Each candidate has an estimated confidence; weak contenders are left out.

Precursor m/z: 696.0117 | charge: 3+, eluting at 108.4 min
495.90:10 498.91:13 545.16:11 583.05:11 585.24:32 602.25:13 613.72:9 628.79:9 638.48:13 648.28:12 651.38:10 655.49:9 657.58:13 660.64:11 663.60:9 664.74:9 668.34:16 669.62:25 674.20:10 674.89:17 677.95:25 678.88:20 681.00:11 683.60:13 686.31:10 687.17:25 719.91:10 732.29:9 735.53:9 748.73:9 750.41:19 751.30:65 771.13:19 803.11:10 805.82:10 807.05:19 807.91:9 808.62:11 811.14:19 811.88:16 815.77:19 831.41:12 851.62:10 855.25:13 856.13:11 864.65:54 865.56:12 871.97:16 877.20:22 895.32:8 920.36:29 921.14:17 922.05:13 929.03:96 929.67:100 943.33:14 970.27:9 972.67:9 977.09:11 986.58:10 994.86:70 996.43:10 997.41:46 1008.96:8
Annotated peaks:
674.20	y5
997.41	y7 +WH
751.30	y11^2+
864.65	y13^2+ +NI
929.67	y14^2+ +E
994.86	y15^2+ +M
585.24	b5
495.90	b8^2+ +YNQ
638.48	b10^2+ +VW
545.16	y4 or b9^2+
Leading candidate: PMENIYNQVWHEVLWK
Confidence in the match: 99%
Runners-up: -
Modified residues: none | Formula: C98H140N24O25S | Calculated mass: 2085.0142 Da | Precursor error: -0.5 ppm | Bonds covered: 8 of 15 | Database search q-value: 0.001 | Stretches of unproven order: N4-I5, Y6-Q8, E12-K16

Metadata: The digestion used trypsin. Instrument used: Orbitrap Fusion Lumos. Fragmentation used: CID. Fragment masses are of low resolution, good to about 0.5 m/z.